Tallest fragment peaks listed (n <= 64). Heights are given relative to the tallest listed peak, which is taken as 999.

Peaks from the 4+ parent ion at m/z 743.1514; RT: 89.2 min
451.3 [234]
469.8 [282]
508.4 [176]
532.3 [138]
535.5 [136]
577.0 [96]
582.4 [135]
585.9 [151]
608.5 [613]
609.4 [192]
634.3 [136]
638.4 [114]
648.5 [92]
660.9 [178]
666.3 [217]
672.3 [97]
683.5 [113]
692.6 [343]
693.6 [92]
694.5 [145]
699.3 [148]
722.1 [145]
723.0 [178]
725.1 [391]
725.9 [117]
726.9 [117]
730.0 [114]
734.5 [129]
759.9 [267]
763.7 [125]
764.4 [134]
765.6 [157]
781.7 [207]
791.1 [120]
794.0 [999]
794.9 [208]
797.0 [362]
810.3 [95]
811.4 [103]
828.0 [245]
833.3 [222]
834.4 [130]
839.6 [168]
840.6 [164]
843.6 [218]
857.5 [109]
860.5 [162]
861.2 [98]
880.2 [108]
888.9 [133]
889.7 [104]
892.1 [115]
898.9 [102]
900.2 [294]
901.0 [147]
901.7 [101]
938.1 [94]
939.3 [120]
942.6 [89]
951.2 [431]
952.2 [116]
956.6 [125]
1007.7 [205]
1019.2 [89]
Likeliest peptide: [TMTpro]-TNYSSVLTNVGAALHGFHDVMK[TMTpro]
Match probability: 0.99
Alternative assignments: none found
Elemental formula: C120[13C]14H211N31[15N]4O38S
Matched intensity: 29%
Backbone bonds with an ion: 9 of 21
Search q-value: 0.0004
Protein match: Protein phosphatase 1 regulatory subunit 21 (PPP1R21, Q6ZMI0)
Position in protein: 418-439
Precursor neutral mass: 2968.576 Da
Assignments: 794.0: y12^2 | 951.2: y15^2 | 797.0: b20^3 | 692.6: b10^2 | 451.3: y1 | 843.6: y13^2 | 1007.7: y16^2 | 765.6: y11^2 | 582.4: y2 | 956.6: b6 | 857.5: b5 | 1019.2: b17^2

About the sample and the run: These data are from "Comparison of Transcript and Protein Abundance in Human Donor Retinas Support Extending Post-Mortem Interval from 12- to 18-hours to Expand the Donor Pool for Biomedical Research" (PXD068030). Taxonomy: Homo sapiens. Protein digestion was performed with trypsin. Fragmentation: CID; instrument: Orbitrap Eclipse. Expect fragment mass errors of up to 0.5 m/z.